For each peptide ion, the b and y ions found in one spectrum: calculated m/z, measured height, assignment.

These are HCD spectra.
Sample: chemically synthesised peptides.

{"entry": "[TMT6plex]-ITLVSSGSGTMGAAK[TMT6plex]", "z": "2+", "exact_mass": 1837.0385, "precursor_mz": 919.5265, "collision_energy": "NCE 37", "peak_mz": [343.254, 376.276, 444.302, 447.313, 518.350, 557.386, 575.371, 656.454, 706.412, 743.486, 807.460, 830.518, 864.481, 951.513, 974.572, 1008.535, 1031.593, 1095.567, 1132.641, 1182.599, 1263.682, 1281.667, 1391.740, 1394.751, 1462.777, 1495.799], "rel": [79, 95, 89, 52, 19, 100, 44, 72, 24, 28, 15, 10, 22, 13, 7, 26, 8, 29, 13, 65, 9, 24, 11, 11, 6, 24], "label": ["b1", "y1", "b2", "y2", "y3", "b3", "y4", "b4", "y5", "b5", "y6", "b6", "y7", "y8", "b8", "y9", "b9", "y10", "b10", "y11", "b11", "y12", "b13", "y13", "b14", "y14"]}

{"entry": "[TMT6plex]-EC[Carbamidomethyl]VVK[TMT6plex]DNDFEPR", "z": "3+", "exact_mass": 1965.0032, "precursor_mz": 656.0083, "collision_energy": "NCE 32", "peak_mz": [175.119, 272.172, 359.213, 519.243, 537.823, 548.283, 595.336, 618.312, 625.322, 652.358, 663.310, 674.857, 709.871, 717.380, 724.391, 777.353, 783.405, 804.406, 847.927, 892.380, 896.453], "rel": [9, 100, 6, 3, 6, 28, 27, 4, 2, 3, 1, 2, 64, 3, 2, 9, 12, 5, 66, 1, 4], "label": ["y1", "y2", "b1", "b2", "b5++", "y4", "b6++", "b3", "y8++", "b7++", "y5", "y9++", "b8++", "b4", "y10++", "y6", "b9++", "y11++", "b10++", "y7", "b11++"]}

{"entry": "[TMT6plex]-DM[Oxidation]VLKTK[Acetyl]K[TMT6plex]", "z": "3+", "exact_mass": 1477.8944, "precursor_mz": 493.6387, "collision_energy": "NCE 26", "peak_mz": [273.694, 324.218, 345.197, 376.276, 388.266, 416.744, 444.808, 467.267, 492.233, 546.381, 552.320, 567.860, 591.301, 647.429, 704.385, 775.524, 832.480], "rel": [12, 67, 10, 100, 38, 14, 7, 38, 16, 60, 25, 13, 43, 98, 50, 16, 21], "label": ["y2++", "y3++", "b1", "y1", "y4++", "b5++", "y5++", "b6++", "b2", "y2", "b7++", "y7++", "b3", "y3", "b4", "y4", "b5"]}

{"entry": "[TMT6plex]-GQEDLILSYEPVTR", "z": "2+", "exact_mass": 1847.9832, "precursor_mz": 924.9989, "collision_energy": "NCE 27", "peak_mz": [472.288, 659.320, 885.488, 1190.678, 1377.710], "rel": [100, 100, 50, 50, 50], "label": ["y4", "b4", "b6", "y10", "b10"]}

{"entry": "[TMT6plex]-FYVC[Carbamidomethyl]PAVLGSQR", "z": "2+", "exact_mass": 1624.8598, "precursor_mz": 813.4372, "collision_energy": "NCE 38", "peak_mz": [175.119, 303.178, 377.239, 390.210, 447.231, 540.302, 560.315, 639.370, 659.383, 730.421, 799.401, 827.473, 896.454, 967.491, 987.504, 1066.559, 1086.572, 1179.643, 1236.665, 1249.636, 1323.697, 1451.755], "rel": [46, 9, 100, 4, 15, 86, 16, 54, 7, 6, 51, 53, 3, 29, 40, 16, 25, 4, 2, 33, 2, 4], "label": ["y1", "y2", "b1", "y3", "y4", "b2", "y5", "b3", "y6", "y7", "b4", "y8", "b5", "b6", "y9", "b7", "y10", "b8", "b9", "y11", "b10", "b11"]}

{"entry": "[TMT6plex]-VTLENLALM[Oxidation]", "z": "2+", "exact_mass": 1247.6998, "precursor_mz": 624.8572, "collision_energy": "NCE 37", "peak_mz": [166.053, 279.137, 329.239, 350.174, 430.286, 543.370, 672.413, 786.456, 899.540, 970.577, 1083.661], "rel": [44, 24, 6, 1, 9, 16, 30, 100, 36, 33, 3], "label": ["y1", "y2", "b1", "y3", "b2", "b3", "b4", "b5", "b6", "b7", "b8"]}

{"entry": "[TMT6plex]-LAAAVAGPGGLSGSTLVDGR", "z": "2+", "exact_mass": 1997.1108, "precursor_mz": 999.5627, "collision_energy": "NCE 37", "peak_mz": [175.119, 232.140, 343.254, 347.167, 414.291, 446.236, 485.328, 556.366, 559.320, 608.320, 655.434, 660.367, 726.471, 747.400, 783.493, 804.421, 891.453, 937.567, 994.588, 1004.537, 1061.559, 1107.672, 1118.580, 1215.633, 1272.654, 1338.758, 1343.691, 1442.760, 1513.797, 1584.834, 1655.871, 1766.985], "rel": [12, 100, 45, 10, 46, 5, 56, 83, 5, 1, 54, 3, 34, 3, 21, 6, 8, 2, 6, 3, 4, 4, 4, 17, 32, 2, 35, 14, 12, 11, 14, 2], "label": ["y1", "y2", "b1", "y3", "b2", "y4", "b3", "b4", "y5", "y13++", "b5", "y6", "b6", "y7", "b7", "y8", "y9", "b9", "b10", "y10", "y11", "b11", "y12", "y13", "y14", "b14", "y15", "y16", "y17", "y18", "y19", "b18"]}

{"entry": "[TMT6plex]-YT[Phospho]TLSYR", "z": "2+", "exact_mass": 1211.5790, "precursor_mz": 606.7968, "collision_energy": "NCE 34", "peak_mz": [175.119, 338.182, 393.234, 425.214, 538.298, 574.248, 639.346, 788.379], "rel": [100, 23, 40, 33, 18, 9, 79, 6], "label": ["y1", "y2", "b1", "y3", "y4", "b2", "y5", "b4"]}

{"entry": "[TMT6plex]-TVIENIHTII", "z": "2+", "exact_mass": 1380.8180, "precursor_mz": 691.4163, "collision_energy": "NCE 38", "peak_mz": [245.186, 331.218, 430.286, 483.293, 518.803, 543.370, 569.327, 625.869, 672.413, 786.456, 899.540], "rel": [1, 7, 16, 5, 38, 19, 35, 3, 28, 100, 69], "label": ["y2", "b1", "b2", "y4", "b7++", "b3", "b8++", "b9++", "b4", "b5", "b6"]}

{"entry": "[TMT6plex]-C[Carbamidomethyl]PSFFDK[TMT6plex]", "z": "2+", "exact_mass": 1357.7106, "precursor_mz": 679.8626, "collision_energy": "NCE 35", "peak_mz": [376.276, 390.201, 485.266, 487.254, 491.303, 574.286, 638.371, 721.354, 785.440, 868.422, 872.472, 969.524, 983.449], "rel": [76, 100, 5, 2, 14, 9, 17, 8, 8, 7, 8, 73, 28], "label": ["y1", "b1", "y6++", "b2", "y2", "b3", "y3", "b4", "y4", "b5", "y5", "y6", "b6"]}

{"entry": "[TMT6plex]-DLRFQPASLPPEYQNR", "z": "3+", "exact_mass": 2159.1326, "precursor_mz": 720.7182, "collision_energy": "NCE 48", "peak_mz": [175.119, 289.162, 307.695, 345.197, 381.229, 403.693, 417.220, 445.258, 452.220, 458.281, 493.785, 529.303, 572.819, 580.284, 614.382, 629.361, 709.326, 761.451, 806.379, 889.509, 903.432, 1103.548, 1144.631, 1271.638], "rel": [79, 14, 36, 100, 7, 7, 7, 25, 3, 36, 21, 22, 42, 42, 8, 13, 15, 15, 36, 3, 24, 4, 5, 4], "label": ["y1", "y2", "b3++", "b1", "b4++", "y6++", "y3", "b5++", "y7++", "b2", "b6++", "b7++", "b8++", "y4", "b3", "b9++", "y5", "b4", "y6", "b5", "y7", "y9", "b8", "y11"]}

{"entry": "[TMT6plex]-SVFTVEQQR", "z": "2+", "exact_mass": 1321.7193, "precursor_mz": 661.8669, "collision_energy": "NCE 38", "peak_mz": [175.119, 303.178, 317.202, 330.177, 416.271, 431.236, 560.279, 563.339, 659.347, 664.387, 760.395, 763.455, 892.498, 907.463, 1006.532, 1020.556, 1148.615], "rel": [92, 15, 91, 8, 63, 70, 14, 54, 17, 100, 24, 52, 56, 41, 25, 16, 14], "label": ["y1", "y2", "b1", "y5++", "b2", "y3", "y4", "b3", "y5", "b4", "y6", "b5", "b6", "y7", "y8", "b7", "b8"]}

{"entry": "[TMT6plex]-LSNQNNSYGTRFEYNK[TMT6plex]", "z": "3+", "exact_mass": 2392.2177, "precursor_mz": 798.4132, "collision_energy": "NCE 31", "peak_mz": [343.254, 376.276, 430.286, 490.319, 543.301, 544.329, 653.382, 672.388, 732.873, 782.425, 786.431, 804.404, 861.426, 870.929, 900.474, 925.455, 929.493, 952.460, 982.477, 987.506, 1009.482, 1025.993, 1150.569], "rel": [53, 61, 14, 19, 8, 8, 47, 14, 28, 31, 22, 14, 11, 42, 14, 17, 33, 14, 19, 19, 14, 100, 19], "label": ["b1", "y1", "b2", "y2", "y6++", "b3", "y3", "b4", "b11++", "y4", "b5", "y11++", "y12++", "b13++", "b6", "y13++", "y5", "b14++", "y14++", "b7", "b15++", "y15++", "b8"]}